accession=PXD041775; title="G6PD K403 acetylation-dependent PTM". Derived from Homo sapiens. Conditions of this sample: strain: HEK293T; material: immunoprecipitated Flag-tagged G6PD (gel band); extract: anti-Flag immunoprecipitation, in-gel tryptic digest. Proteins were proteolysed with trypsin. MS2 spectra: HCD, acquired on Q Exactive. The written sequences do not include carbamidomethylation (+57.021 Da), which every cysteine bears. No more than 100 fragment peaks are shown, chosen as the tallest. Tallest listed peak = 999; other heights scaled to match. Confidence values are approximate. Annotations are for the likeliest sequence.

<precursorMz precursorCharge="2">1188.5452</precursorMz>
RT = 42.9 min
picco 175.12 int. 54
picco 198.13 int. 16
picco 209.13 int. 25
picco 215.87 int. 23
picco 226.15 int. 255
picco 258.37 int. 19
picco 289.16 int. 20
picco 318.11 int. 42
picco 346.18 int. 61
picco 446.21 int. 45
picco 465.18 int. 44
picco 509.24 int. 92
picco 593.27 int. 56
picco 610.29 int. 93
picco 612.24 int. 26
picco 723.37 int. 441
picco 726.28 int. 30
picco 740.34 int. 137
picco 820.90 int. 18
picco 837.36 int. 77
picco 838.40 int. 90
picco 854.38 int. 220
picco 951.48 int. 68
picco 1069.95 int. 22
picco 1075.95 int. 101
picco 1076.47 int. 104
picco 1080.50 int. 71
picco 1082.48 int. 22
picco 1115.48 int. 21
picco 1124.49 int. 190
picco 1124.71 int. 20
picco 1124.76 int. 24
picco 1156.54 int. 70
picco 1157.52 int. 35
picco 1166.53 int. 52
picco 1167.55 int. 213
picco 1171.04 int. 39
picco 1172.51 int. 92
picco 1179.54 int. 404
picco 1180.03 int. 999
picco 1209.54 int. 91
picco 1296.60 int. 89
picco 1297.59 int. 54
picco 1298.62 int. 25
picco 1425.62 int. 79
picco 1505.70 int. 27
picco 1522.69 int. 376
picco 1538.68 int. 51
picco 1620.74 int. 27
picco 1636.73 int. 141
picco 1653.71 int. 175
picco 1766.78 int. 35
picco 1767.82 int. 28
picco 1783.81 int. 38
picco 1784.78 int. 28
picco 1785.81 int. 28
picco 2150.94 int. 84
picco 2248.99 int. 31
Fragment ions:
| m/z | ion |
|---|---|
| 175.12 | y1 |
| 289.16 | y2 |
| 346.18 | y3 |
| 509.24 | y4 |
| 610.29 | y5 |
| 723.37 | y6 |
| 838.40 | y7 |
| 951.48 | y8 |
| 1167.55 | y10 |
| 1296.60 | y11 |
| 1522.69 | y13 |
| 1636.73 | y14 |
| 1783.81 | y15 |
| 2150.94 | y18 |
| 1075.95 | y18²⁺ |
| 1124.49 | y19²⁺ |
| 226.15 | b2 |
| 446.21 | b4 |
| 593.27 | b5 |
| 740.34 | b6 |
| 854.38 | b7 |
| 1538.68 | b13 |
| 1653.71 | b14 |
| 1766.78 | b15 |
| 1115.48 | y19-H2O²⁺ |
| 209.13 | b2-NH3 |
| 837.36 | b7-NH3 |
| 1179.54 | p-H2O²⁺ |
| 1180.03 | p-NH3²⁺ |
| 318.11 | PGM[Dioxidation] internal |
Rank 1: KPGM[Dioxidation]FFNPEESELDLTYGNR, 85%
Modified residues: dioxidation on M4 | Formula: C104H154N26O36S | Precursor mass error: +0.8 ppm | Share of listed intensity explained: 80% | Organism: Homo sapiens | Neutral mass: 2375.076 Da | Residues whose order the peaks leave open: G3-M4, P8-E9, S11-E12